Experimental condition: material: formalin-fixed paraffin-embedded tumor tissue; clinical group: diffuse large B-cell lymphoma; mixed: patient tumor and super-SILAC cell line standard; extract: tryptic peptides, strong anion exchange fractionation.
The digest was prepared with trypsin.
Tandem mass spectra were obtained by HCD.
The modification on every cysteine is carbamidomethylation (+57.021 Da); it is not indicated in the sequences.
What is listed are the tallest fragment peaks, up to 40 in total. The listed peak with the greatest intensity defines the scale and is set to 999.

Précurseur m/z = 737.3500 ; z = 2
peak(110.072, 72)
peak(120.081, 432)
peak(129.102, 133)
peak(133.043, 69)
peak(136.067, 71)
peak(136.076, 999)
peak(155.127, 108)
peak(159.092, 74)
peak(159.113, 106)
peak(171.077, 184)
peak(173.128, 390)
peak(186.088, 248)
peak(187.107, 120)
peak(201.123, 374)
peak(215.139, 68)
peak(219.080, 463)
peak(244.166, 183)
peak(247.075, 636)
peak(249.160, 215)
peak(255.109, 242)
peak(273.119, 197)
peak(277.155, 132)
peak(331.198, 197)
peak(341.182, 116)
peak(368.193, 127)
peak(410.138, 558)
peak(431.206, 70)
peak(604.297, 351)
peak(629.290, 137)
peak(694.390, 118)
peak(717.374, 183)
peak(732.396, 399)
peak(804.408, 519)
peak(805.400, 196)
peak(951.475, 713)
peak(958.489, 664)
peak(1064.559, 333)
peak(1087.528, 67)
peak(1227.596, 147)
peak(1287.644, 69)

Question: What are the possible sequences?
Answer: {"DMYLFSLGSESPK": "99%"}

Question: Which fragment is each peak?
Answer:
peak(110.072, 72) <n/a>
peak(120.081, 432) <immonium F>
peak(129.102, 133) <y1-18>
peak(133.043, 69) <n/a>
peak(136.067, 71) <n/a>
peak(136.076, 999) <immonium Y>
peak(155.127, 108) <n/a>
peak(159.092, 74) <n/a>
peak(159.113, 106) <n/a>
peak(171.077, 184) <n/a>
peak(173.128, 390) <int. SL-28>
peak(186.088, 248) <n/a>
peak(187.107, 120) <n/a>
peak(201.123, 374) <int. SL>
peak(215.139, 68) <n/a>
peak(219.080, 463) <a2>
peak(244.166, 183) <y2>
peak(247.075, 636) <b2>
peak(249.160, 215) <int. YL-28>
peak(255.109, 242) <n/a>
peak(273.119, 197) <n/a>
peak(277.155, 132) <int. YL>
peak(331.198, 197) <y3>
peak(341.182, 116) <n/a>
peak(368.193, 127) <n/a>
peak(410.138, 558) <b3>
peak(431.206, 70) <n/a>
peak(604.297, 351) <y6>
peak(629.290, 137) <n/a>
peak(694.390, 118) <n/a>
peak(717.374, 183) <y7>
peak(732.396, 399) <n/a>
peak(804.408, 519) <y8>
peak(805.400, 196) <n/a>
peak(951.475, 713) <y9>
peak(958.489, 664) <n/a>
peak(1064.559, 333) <y10>
peak(1087.528, 67) <n/a>
peak(1227.596, 147) <n/a>
peak(1287.644, 69) <n/a>